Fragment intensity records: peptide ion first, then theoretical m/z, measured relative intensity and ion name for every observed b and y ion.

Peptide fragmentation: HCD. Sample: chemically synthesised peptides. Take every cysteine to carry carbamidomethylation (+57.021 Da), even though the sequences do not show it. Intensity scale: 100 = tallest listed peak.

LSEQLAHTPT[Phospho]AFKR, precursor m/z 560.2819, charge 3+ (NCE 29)
(175.119 21) y1
(201.123 56) b2
(303.214 6) y2
(330.166 4) b3
(440.730 5) b8 2+
(450.282 5) y3
(450.721 6) y7 2+
(458.225 15) b4
(519.250 11) y8 2+
(521.319 12) y4
(554.769 23) y9 2+
(571.309 8) b5
(611.311 25) y10 2+
(675.340 14) y11 2+
(702.333 100) y5
(739.861 55) y12 2+
(783.377 100) y13 2+
(799.386 17) y6
(880.452 7) b8
(900.434 10) y7
(1037.493 6) y8
(1108.530 7) y9

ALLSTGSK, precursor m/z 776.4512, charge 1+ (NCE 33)
(147.113 27) y1
(185.128 33) b2
(234.145 32) y2
(291.166 53) y3
(298.213 29) b3
(385.245 11) b4
(392.214 72) y4
(479.246 100) y5
(592.330 62) y6

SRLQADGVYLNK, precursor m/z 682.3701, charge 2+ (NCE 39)
(147.113 47) y1
(261.156 81) y2
(357.224 14) b3
(364.688 5) b7 2+
(374.240 20) y3
(414.222 5) b8 2+
(485.283 9) b4
(537.303 9) y4
(556.320 7) b5
(671.347 100) b6
(728.369 69) b7
(827.437 97) b8
(879.457 1) y8
(990.500 67) b9
(1007.516 2) y9
(1103.584 15) b10
(1120.600 3) y10
(1217.627 8) b11